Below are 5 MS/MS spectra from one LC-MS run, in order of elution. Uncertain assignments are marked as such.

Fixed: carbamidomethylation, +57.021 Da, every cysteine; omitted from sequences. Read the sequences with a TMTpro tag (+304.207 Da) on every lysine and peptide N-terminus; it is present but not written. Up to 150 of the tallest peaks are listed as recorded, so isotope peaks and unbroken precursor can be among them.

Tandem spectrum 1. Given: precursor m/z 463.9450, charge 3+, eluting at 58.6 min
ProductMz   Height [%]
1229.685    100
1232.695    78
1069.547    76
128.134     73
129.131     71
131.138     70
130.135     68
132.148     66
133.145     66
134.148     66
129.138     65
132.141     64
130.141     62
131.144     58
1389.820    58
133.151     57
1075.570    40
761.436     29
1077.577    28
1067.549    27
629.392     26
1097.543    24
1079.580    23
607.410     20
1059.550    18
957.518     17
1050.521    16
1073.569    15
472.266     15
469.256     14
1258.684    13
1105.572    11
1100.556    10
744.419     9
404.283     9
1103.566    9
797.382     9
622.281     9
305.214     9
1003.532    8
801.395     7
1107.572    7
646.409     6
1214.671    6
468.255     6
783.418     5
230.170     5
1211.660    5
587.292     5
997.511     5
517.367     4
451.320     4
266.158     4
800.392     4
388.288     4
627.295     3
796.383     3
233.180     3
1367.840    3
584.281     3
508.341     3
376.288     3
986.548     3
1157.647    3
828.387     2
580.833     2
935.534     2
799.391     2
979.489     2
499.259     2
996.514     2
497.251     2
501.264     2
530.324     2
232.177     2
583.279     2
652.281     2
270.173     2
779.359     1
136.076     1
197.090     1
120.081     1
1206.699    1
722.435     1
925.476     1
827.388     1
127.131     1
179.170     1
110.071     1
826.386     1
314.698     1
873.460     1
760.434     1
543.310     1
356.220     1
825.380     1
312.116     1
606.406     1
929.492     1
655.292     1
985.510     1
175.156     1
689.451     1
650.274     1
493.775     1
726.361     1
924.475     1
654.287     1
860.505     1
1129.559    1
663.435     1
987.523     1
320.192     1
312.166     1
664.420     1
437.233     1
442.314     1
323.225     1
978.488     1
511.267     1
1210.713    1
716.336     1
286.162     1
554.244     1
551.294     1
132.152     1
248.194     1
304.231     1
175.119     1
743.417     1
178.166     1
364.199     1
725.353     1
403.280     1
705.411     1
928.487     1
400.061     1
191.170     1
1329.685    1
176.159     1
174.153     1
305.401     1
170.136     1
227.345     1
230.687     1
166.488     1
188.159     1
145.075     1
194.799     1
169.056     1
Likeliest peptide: VLEDVGK and a sodium ion in place of a proton (+21.982 Da), position not fixed by the fragments
Assignment confidence: low, 40%
Assignments: 128.13 (tag reporter), 129.13 (tag reporter), 131.14 (tag reporter), 130.14 (tag reporter), 132.15 (tag reporter), 133.15 (tag reporter), 134.15 (tag reporter), 129.14 (tag reporter), 132.14 (tag reporter), 130.14 (tag reporter), 131.14 (tag reporter), 1389.82 (p+), 133.15 (tag reporter), 607.41 (y3+), 744.42 (y4+), 404.28 (b1+), 305.21 (cleaved tag), 646.41 (b3+), 783.42 (b4+), 517.37 (b2+), 451.32 (y1+), 508.34 (y2+), 376.29 (a1+), 986.55 (y6+), 127.13 (tag reporter), 873.46 (y5+), 493.78 (y6++), 437.23 (y5++), 132.15 (tag reporter), 364.20 (y4-NH3++)

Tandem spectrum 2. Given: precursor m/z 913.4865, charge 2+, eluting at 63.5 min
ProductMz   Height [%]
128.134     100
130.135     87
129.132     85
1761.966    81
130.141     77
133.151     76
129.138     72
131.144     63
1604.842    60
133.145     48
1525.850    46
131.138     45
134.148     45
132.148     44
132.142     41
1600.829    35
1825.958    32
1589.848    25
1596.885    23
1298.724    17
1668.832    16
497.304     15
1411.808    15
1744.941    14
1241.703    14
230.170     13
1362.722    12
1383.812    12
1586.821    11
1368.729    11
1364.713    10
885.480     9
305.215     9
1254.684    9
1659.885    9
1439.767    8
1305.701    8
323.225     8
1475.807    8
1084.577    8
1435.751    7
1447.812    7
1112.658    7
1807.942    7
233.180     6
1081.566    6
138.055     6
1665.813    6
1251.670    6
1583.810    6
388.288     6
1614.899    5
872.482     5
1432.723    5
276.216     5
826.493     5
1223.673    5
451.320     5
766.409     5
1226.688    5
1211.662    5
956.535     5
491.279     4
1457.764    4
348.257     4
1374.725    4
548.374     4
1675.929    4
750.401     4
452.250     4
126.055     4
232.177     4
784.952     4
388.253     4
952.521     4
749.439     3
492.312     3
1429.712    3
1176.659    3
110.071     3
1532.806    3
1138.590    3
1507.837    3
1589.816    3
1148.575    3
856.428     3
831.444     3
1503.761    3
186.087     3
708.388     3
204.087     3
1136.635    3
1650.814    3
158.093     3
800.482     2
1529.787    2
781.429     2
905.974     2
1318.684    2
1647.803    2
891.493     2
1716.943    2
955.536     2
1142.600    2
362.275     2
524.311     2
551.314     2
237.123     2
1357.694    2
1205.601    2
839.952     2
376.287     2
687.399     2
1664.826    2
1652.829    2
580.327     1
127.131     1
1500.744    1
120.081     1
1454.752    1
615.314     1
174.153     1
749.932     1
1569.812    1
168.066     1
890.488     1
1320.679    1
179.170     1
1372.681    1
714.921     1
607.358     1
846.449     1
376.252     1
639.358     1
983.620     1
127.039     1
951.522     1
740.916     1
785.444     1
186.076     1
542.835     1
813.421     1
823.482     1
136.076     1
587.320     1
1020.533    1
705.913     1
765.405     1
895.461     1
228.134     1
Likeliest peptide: M[+15.9949]YKEEGLNAF
Assignment confidence: fairly high, 85%
Calculated mass: 1824.9577 Da
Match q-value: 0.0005
From protein: Solute carrier family 25 member 3 (Slc25a3, P16036)
Peptide ends: one end was not made by the enzyme
Assignments: 128.13 (tag reporter), 130.14 (tag reporter), 129.13 (tag reporter), 130.14 (tag reporter), 133.15 (tag reporter), 129.14 (tag reporter), 131.14 (tag reporter), 133.15 (tag reporter), 1525.85 (b8-CH4SO+), 131.14 (tag reporter), 134.15 (tag reporter), 132.15 (tag reporter), 132.14 (tag reporter), 1825.96 (p+), 1589.85 (b8+), 1596.89 (b9-CH4SO+), 1298.72 (b6-CH4SO+), 1411.81 (b7-CH4SO+), 1241.70 (b5-CH4SO+), 1362.72 (b6+), 305.22 (cleaved tag), 1305.70 (b5+), 1475.81 (b7+), 1447.81 (a7+), 1112.66 (b4-CH4SO+), 1211.66 (y8+), 1374.73 (y9+), 452.25 (b1+), 1176.66 (b4+), 551.31 (b2-CH4SO+), 237.12 (y2+), 1357.69 (y9-NH3+), 127.13 (tag reporter), 120.08 (immonium F), 615.31 (b2+), 983.62 (b3-CH4SO+), 136.08 (immonium Y), 587.32 (a2+)

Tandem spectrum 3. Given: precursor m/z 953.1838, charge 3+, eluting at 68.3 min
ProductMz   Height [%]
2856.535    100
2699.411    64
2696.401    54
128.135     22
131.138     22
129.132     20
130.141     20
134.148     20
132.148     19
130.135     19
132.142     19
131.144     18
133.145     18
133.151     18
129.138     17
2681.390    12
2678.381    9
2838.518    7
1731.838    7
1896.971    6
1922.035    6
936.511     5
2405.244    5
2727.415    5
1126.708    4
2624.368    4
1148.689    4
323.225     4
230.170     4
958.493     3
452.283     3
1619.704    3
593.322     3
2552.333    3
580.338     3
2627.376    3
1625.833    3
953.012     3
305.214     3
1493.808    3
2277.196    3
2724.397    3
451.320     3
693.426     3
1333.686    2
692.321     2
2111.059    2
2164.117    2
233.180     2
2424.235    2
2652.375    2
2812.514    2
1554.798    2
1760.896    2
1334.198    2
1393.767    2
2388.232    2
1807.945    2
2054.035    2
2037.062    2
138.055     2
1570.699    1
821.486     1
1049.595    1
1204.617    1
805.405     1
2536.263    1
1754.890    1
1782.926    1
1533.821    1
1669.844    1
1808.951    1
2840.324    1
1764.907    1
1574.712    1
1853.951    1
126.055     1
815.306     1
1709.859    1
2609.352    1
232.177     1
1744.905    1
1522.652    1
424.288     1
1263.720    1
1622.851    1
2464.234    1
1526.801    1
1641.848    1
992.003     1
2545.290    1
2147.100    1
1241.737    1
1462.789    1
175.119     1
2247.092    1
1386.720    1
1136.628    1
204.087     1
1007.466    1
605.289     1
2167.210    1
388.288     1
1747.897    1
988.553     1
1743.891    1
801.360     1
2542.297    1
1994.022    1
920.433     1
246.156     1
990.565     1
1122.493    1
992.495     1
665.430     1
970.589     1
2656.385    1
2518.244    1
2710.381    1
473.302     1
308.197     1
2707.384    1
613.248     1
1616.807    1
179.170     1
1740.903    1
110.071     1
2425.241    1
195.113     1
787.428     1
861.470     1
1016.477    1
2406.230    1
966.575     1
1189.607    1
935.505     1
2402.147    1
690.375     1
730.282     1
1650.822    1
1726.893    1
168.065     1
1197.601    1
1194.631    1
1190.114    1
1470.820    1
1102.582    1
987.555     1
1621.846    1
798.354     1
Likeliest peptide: FQIQDISVETEDNKEK with a sodium ion in place of a proton (+21.982 Da) (unlocalised)
Assignment confidence: low, 40%
Assignments: 128.14 (tag reporter), 131.14 (tag reporter), 129.13 (tag reporter), 130.14 (tag reporter), 134.15 (tag reporter), 132.15 (tag reporter), 130.14 (tag reporter), 132.14 (tag reporter), 131.14 (tag reporter), 133.15 (tag reporter), 133.15 (tag reporter), 129.14 (tag reporter), 1731.84 (b12+), 1922.04 (y11+), 936.51 (b5+), 1126.71 (y4+), 452.28 (b1+), 580.34 (b2+), 305.21 (cleaved tag), 1493.81 (y7+), 451.32 (y1+), 693.43 (b3+), 2388.23 (y15-H2O+), 2037.06 (y12+), 821.49 (b4+), 1049.60 (b6+), 424.29 (a1+), 1622.85 (y8+), 2147.10 (y13-H2O+), 1241.74 (y5+), 1136.63 (b7+), 665.43 (a3+), 1616.81 (b11+), 861.47 (y9++), 1194.63 (y15-H2O++)

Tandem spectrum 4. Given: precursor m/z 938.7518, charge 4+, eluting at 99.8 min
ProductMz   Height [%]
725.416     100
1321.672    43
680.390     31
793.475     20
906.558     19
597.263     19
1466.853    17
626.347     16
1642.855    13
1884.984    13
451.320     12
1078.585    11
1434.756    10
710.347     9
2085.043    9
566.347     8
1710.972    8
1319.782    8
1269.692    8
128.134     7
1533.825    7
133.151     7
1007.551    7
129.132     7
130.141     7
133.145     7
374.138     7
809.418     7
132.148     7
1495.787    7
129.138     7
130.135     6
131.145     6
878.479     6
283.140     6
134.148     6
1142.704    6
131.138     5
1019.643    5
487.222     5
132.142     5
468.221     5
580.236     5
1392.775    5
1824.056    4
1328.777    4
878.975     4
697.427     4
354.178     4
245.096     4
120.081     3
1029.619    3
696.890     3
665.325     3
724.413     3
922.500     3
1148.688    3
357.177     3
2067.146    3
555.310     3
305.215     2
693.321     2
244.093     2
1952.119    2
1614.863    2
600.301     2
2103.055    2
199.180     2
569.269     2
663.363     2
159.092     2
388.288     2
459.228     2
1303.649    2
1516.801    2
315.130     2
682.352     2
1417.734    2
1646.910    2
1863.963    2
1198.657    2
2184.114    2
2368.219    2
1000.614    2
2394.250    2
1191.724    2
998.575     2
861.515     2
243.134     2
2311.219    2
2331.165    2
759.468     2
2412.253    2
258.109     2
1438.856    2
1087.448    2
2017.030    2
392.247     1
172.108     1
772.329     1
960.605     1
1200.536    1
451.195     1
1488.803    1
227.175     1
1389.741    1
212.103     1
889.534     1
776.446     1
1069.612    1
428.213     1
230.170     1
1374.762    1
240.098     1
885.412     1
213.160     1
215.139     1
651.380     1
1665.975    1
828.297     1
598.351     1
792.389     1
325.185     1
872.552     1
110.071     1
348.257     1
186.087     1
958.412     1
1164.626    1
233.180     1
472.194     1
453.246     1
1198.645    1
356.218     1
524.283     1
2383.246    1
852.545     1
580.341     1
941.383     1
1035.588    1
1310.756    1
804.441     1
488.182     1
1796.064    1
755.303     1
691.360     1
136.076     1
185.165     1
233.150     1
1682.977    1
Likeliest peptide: SYAVPGQANELVLIEWGNNPM[+15.9949]EILINDK
Assignment confidence: medium, 80%
Close rivals: SYAVPGQANELVLIEWGNNP[+15.9949]MEILINDK, very low, 15%
From protein: Neuronal pentraxin-1 (Nptx1, P47971)
Assignments for the first candidate: 725.42 (b4+), 1321.67 (b10+), 680.39 (y3+), 793.48 (y4+), 906.56 (y5+), 597.26 (PGQANE internal), 626.35 (b3+), 451.32 (y1+), 1078.59 (b8+), 1434.76 (b11+), 566.35 (y2+), 128.13 (tag reporter), 1533.83 (b12+), 133.15 (tag reporter), 1007.55 (b7+), 129.13 (tag reporter), 130.14 (tag reporter), 133.15 (tag reporter), 374.14 (PM[+15.9949]E internal), 132.15 (tag reporter), 129.14 (tag reporter), 130.14 (tag reporter), 131.15 (tag reporter), 283.14 (PGQ internal), 134.15 (tag reporter), 131.14 (tag reporter), 1019.64 (y6+), 487.22 (PM[+15.9949]EI internal), 132.14 (tag reporter), 468.22 (PGQAN internal), 1392.78 (y9+), 1328.78 (y9-CH4SO+), 354.18 (PGQA internal), 245.10 (PM[+15.9949] internal), 696.89 (y9++), 1148.69 (y7+), 357.18 (NEL internal), 555.31 (b2+), 305.22 (cleaved tag), 244.09 (NE internal), 199.18 (LI-CO internal), 663.36 (y3-NH3+), 159.09 (immonium W), 1516.80 (b12-NH3+), 315.13 (ANE internal), 1417.73 (b11-NH3+), 1646.91 (b13+), 1863.96 (y13+), 243.13 (EL internal), 392.25 (b1+), 1488.80 (y10-H2O+), 227.18 (LI internal), 212.10 (NP internal), 889.53 (y5-NH3+), 776.45 (y4-NH3+), 428.21 (ANEL internal), 1374.76 (y9-H2O+), 213.16 (LV internal), 215.14 (EL-CO internal), 598.35 (a3+), 325.19 (AVPG internal), 186.09 (GQ internal), 472.19 (WGNN internal), 356.22 (LIE internal), 488.18 (NPM[+15.9949]E internal), 136.08 (immonium Y), 185.17 (LV-CO internal)

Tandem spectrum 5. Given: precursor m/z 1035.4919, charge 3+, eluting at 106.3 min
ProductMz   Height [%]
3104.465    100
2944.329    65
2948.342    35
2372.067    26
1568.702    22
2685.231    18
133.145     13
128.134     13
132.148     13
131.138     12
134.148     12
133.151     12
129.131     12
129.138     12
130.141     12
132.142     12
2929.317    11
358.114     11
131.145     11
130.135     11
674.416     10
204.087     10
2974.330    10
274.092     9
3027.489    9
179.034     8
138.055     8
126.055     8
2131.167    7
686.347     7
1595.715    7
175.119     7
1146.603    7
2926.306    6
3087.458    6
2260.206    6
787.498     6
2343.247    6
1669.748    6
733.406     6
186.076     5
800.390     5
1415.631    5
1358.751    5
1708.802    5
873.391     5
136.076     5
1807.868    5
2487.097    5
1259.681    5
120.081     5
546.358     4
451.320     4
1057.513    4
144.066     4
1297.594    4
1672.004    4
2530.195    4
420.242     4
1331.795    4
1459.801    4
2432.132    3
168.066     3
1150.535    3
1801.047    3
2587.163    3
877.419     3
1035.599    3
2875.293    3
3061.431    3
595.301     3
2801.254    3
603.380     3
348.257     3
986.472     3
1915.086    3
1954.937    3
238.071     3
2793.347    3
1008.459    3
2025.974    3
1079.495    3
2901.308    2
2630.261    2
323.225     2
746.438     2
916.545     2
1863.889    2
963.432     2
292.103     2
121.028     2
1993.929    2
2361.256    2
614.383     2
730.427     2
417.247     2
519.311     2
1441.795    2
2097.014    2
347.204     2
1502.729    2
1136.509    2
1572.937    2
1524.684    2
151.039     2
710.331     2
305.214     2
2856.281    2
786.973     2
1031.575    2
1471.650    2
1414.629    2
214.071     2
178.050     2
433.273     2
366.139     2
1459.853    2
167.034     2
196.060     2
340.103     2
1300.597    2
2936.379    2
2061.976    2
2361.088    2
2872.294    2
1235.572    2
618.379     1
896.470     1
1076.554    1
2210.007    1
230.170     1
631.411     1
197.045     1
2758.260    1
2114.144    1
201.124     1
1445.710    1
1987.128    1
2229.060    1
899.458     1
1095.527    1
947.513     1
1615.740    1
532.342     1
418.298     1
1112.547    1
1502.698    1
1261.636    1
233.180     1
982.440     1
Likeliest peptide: DVVDYSEENFAIVFAAMGVNMETAR with a sodium ion in place of a proton (+21.982 Da) (unlocalised)
Assignment confidence: fairly high, 90%
From protein: V-type proton ATPase subunit B, brain isoform (Atp6v1b2, P62815)
Assignments: 3104.47 (p+), 2372.07 (y21+), 2685.23 (y24+), 133.15 (tag reporter), 128.13 (tag reporter), 132.15 (tag reporter), 131.14 (tag reporter), 134.15 (tag reporter), 133.15 (tag reporter), 129.13 (tag reporter), 129.14 (tag reporter), 130.14 (tag reporter), 132.14 (tag reporter), 131.15 (tag reporter), 130.14 (tag reporter), 1595.72 (b11+), 175.12 (y1+), 733.41 (b4+), 1708.80 (b12+), 136.08 (immonium Y), 1807.87 (b13+), 2487.10 (y22+), 120.08 (immonium F), 1297.59 (y12+), 420.24 (b1+), 1150.54 (y11+), 877.42 (y8+), 1954.94 (b14+), 1008.46 (y9+), 2025.97 (b15+), 1079.50 (y10+), 519.31 (b2+), 2097.01 (b16+), 347.20 (y3+), 1524.68 (b10+), 305.21 (cleaved tag), 618.38 (b3+), 896.47 (b5+), 2758.26 (b22+), 1112.55 (b7+)

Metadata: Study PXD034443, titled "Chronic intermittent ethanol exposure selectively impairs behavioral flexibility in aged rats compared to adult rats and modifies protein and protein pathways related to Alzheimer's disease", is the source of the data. This one is from Rattus norvegicus. Recorded for this sample: material: hippocampus; time: aged (70 weeks old at start); tmt mix: ethanol gavage and water gavage rats; fraction: 1. The peptides result from digestion with trypsin. MS/MS acquired on Q Exactive HF.